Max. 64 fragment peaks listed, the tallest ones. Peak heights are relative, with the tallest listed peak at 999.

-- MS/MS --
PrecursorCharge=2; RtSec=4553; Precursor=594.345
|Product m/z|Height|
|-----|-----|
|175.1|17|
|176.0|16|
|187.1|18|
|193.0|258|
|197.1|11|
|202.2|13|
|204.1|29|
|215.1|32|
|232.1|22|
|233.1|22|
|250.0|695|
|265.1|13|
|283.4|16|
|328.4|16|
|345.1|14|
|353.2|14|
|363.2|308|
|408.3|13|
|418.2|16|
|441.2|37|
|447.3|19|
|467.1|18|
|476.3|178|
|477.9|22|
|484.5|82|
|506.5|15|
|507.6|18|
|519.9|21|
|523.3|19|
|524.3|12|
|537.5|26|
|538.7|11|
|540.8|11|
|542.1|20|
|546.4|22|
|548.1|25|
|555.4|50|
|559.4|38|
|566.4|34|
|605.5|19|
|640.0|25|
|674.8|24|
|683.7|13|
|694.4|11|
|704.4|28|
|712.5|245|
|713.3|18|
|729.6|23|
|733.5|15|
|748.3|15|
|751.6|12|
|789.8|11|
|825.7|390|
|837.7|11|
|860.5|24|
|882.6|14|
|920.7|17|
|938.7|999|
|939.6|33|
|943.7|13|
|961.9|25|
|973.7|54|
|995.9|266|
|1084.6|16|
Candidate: ITLRVELLGC(+71.04) (90%)
Modified residues: propionamide on C10
Share of listed intensity explained: 82%
Cleavages seen: 7 of 9
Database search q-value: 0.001
Residues the ladder does not order: I1-T2, V5-E6
Marked peaks: 193.0 (y1), 215.1 (b2), 232.1 (y2-H2O), 233.1 (y2-NH3), 250.0 (y2), 363.2 (y3), 476.3 (y4), 484.5 (b4), 555.4 (a5), 566.4 (b5-NH3), 704.4 (y6), 712.5 (b6), 825.7 (b7), 860.5 (y7), 938.7 (b8), 939.6 (b8+i), 973.7 (y8), 995.9 (b9)

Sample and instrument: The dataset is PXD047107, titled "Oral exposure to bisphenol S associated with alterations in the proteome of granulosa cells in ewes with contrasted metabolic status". This one is from Ovis aries. Experimental condition: strain: Ile-de-France; material: granulosa cells from preovulatory follicles; fraction: gel band 2. The digestion used trypsin. Instrument used: LTQ Orbitrap Velos. Expect fragment mass errors of up to 0.5 m/z.